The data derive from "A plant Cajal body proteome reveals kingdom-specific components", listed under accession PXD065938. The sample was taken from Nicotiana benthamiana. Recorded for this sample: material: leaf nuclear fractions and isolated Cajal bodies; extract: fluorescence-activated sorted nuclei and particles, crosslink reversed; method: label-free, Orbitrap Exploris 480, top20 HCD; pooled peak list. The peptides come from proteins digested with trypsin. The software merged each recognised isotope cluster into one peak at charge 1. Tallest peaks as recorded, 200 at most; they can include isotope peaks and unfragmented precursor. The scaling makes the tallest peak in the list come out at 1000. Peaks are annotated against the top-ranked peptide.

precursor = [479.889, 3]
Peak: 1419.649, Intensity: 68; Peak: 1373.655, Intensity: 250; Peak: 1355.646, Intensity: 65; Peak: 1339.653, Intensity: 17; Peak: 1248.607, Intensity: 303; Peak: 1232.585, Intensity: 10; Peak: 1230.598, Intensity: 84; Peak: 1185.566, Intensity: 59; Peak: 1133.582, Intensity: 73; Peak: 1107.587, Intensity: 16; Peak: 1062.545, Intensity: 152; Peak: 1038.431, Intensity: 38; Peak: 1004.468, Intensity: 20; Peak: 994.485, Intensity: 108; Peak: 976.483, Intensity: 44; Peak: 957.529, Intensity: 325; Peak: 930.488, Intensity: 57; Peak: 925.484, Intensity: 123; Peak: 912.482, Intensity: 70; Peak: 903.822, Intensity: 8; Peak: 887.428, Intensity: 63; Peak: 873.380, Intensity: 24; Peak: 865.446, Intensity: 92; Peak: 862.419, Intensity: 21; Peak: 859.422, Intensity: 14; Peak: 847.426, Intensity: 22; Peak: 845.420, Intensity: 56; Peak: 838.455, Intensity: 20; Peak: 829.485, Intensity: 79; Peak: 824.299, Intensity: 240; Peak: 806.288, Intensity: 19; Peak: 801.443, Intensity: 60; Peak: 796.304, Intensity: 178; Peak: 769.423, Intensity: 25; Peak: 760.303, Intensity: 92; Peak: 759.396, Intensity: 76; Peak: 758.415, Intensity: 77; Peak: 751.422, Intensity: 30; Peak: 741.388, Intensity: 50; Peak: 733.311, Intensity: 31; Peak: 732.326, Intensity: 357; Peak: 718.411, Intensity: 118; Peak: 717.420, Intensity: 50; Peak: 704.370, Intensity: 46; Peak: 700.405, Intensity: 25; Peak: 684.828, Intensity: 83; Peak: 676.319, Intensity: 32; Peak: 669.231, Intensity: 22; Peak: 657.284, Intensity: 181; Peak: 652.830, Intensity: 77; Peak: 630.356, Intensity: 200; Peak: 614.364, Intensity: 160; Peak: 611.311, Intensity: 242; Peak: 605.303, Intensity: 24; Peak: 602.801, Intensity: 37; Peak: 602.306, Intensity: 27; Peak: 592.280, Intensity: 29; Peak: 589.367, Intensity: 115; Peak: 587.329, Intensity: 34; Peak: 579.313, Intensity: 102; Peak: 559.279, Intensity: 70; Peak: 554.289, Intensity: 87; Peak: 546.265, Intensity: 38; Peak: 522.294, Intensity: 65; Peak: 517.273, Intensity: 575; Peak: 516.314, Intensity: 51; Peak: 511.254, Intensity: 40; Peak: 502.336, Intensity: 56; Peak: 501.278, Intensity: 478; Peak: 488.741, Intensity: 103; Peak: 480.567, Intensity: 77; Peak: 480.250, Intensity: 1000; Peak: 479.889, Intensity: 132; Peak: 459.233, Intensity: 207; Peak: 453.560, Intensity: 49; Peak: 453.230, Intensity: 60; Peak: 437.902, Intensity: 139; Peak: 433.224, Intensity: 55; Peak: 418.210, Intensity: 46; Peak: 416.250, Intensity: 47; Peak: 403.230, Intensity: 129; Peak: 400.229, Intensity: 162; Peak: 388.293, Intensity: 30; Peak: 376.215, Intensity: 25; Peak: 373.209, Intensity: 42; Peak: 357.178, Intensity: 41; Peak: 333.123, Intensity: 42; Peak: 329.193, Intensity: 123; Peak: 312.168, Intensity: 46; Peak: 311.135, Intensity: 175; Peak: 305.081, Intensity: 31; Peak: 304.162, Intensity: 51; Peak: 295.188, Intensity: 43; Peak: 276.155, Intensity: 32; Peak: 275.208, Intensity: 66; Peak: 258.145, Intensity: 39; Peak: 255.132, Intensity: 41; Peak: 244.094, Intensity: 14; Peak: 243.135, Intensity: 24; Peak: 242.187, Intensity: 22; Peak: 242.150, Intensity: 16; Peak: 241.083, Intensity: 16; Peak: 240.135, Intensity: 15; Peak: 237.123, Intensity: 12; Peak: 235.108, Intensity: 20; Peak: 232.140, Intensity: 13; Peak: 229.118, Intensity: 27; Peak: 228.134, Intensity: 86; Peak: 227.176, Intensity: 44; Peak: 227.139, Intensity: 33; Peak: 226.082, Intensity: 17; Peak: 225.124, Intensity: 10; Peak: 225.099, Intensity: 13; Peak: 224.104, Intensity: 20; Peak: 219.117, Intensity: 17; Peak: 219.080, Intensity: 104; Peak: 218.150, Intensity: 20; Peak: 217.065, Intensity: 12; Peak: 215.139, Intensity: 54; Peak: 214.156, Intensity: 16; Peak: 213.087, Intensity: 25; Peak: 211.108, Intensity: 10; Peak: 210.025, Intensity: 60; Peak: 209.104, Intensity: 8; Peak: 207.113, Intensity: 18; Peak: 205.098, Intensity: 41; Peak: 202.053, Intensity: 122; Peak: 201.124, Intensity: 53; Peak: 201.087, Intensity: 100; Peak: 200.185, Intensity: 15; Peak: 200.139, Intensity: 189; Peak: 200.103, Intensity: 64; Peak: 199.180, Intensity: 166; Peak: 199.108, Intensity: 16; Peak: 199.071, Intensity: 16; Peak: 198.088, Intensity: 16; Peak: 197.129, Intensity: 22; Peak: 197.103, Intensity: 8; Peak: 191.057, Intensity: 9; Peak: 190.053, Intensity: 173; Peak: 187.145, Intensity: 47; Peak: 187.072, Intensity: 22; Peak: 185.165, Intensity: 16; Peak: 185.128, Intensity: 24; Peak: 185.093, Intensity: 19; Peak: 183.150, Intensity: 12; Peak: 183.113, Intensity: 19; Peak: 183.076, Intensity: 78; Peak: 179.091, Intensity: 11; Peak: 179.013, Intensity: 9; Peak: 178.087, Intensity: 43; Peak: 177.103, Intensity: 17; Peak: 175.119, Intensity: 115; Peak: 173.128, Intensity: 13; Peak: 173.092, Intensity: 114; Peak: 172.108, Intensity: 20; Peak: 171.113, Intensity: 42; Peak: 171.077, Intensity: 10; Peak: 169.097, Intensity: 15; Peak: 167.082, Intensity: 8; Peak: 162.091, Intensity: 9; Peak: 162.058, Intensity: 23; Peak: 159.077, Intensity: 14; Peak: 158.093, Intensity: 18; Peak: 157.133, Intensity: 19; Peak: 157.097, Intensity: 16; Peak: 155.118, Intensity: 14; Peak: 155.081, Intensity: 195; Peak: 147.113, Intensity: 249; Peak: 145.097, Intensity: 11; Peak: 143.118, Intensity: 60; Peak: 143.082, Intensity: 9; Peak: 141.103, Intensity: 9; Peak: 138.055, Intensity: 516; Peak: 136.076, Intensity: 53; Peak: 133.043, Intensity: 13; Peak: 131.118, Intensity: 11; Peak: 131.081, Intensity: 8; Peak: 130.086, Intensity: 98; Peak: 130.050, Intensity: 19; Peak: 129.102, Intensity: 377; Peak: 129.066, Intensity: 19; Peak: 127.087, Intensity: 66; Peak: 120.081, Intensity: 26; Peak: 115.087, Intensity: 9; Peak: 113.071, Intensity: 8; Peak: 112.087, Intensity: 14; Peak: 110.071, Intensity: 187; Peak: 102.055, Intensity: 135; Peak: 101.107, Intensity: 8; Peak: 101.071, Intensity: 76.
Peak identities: 175.12 y(1), 232.14 y(2), 329.19 y(3), 400.23 y(4), 501.28 y(5), 614.36 y(6), 751.42 y(7), 376.22 y(7)²⁺, 838.46 y(8), 925.48 y(9), 1062.55 y(10), 1133.58 y(11), 1248.61 y(12), 190.05 b(1), 305.08 b(2), 824.30 b(7), 1038.43 b(9), 158.09 y(1)-NH3, 312.17 y(3)-NH3, 1230.60 y(12)-H2O, 241.08 b(2)-CH4SO, 669.23 b(6)-H2O, 760.30 b(7)-CH4SO, 806.29 b(7)-H2O, 873.38 b(8)-CH4SO, 162.06 a(1), 796.30 a(7), 479.89 precursor³⁺, 110.07 immonium H, 112.09 immonium R-NH3, 191.06 b(1) 13C
Possible peptides:
* (ac)-M(ox)DAHSSHLTAPGR [99%]
Modifications: acetylation on the N-terminus and oxidation on M1; Elemental formula: C58H92N20O21S; Bond coverage: 12 of 12; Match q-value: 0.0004; Residues the ladder does not order: none